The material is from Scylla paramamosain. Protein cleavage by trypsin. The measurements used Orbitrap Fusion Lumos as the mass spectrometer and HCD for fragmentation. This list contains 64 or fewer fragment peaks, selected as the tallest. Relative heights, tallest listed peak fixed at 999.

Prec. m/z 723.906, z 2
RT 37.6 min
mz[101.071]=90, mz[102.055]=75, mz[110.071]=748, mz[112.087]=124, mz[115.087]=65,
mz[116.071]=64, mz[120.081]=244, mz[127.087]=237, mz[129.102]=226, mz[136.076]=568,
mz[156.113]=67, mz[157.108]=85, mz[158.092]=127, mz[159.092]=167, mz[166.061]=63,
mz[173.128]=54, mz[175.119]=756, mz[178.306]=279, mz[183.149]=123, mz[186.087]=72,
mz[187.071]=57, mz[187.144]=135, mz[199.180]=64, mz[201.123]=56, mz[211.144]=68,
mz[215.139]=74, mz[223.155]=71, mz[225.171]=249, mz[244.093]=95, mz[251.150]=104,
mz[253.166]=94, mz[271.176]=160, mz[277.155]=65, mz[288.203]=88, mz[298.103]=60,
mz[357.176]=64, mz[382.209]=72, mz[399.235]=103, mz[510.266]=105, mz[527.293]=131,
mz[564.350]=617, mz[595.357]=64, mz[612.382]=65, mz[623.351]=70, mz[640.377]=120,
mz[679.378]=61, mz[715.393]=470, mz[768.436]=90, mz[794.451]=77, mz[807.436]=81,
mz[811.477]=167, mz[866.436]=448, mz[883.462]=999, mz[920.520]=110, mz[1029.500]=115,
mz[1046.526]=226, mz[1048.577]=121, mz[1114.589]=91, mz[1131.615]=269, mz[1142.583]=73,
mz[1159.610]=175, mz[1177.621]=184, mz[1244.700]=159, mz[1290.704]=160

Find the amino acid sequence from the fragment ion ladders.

The precursor is at m/z 723.906, its charge is 2+, and its neutral mass is 1445.797 Da.

Here is the y series, read from the C-terminus and starting from water plus a proton (19.018):
y1 175.119: +156.101 = R
y2 288.203: +113.084 = L/I
y4 564.350: +276.147 = a gap that fits L/I + Y (order open)
y5 679.378: +115.028 = D
y6 807.436: +128.058 = Q
y7 920.520: +113.084 = L/I
y8 1048.577: +128.057 = Q
y9 1177.621: +129.044 = E
y10 1290.704: +113.083 = L/I
Last y ion to MH+: 156.10 = R

b fragments, read from the N-terminus, starting with one proton (1.007):
b 399.235: +398.228 = a gap that this step does not resolve
b 527.293: +128.058 = Q
b 640.377: +113.084 = L/I
b 768.436: +128.059 = Q
b 883.462: +115.026 = D
b 1046.526: +163.064 = Y
b 1159.610: +113.084 = L/I
Delta mass, final b ion to full peptide (MH+ minus water): 269.18 = a gap that fits L/I + R (order open)

RLEQLQDYLIR is the matched peptide, and its calculated mass is 1445.799 Da. The masses do not tell L from I, so that choice is not read from the ladders.

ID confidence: very strong
Fragment assignments: immonium Q at 101.071 | immonium E at 102.055 | immonium R-NH3 at 112.087 | immonium Y at 136.076 | y1-H2O at 157.108 | y1-NH3 at 158.092 | y1 at 175.119 | internal QD at 244.093 | b2-NH3 at 253.166 | y2-NH3 at 271.176 | internal YL at 277.155 | y2 at 288.203 | internal LQD at 357.176 | b3-NH3 at 382.209 | b3 at 399.235 | b4-NH3 at 510.266 | b4 at 527.293 | y4 at 564.350 | a5 at 612.382 | b5-NH3 at 623.351 | b5 at 640.377 | y5 at 679.378 | precursor-NH3++ at 715.393 | b6 at 768.436 | y6 at 807.436 | b7-NH3 at 866.436 | b7 at 883.462 | y7 at 920.520 | b8-NH3 at 1029.500 | b8 at 1046.526 | y8 at 1048.577 | a9 at 1131.615 | b9-NH3 at 1142.583 | b9 at 1159.610 | y9 at 1177.621 | y10 at 1290.704